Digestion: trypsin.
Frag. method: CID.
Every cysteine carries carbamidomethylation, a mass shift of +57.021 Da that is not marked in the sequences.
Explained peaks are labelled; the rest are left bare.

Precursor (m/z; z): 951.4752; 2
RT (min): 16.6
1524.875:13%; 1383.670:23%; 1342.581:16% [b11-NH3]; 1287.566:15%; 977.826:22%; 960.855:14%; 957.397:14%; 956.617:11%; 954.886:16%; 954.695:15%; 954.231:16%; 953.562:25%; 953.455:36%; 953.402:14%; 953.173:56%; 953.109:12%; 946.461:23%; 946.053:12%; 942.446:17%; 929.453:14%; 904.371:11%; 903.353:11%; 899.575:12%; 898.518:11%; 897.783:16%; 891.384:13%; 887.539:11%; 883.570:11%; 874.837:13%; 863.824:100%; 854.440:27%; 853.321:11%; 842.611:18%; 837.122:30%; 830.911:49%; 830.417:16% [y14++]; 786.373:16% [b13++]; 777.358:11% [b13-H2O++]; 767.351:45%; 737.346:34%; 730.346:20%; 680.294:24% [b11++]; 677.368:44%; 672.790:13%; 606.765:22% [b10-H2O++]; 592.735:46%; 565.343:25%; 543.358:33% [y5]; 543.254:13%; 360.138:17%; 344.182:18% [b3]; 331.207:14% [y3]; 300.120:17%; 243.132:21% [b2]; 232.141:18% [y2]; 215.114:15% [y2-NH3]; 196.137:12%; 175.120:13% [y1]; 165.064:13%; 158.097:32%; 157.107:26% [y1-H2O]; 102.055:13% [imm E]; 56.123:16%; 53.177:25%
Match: IETNPCREETEIVVGR
How sure: high, 90%
Mods: only the fixed ones
Formula: C78H132N24O29S
Calculated monoisotopic mass: 1900.9313 Da
Share of listed intensity explained: 20%
Residues whose order the peaks leave open: I1-E2, N4-E11, I12-V13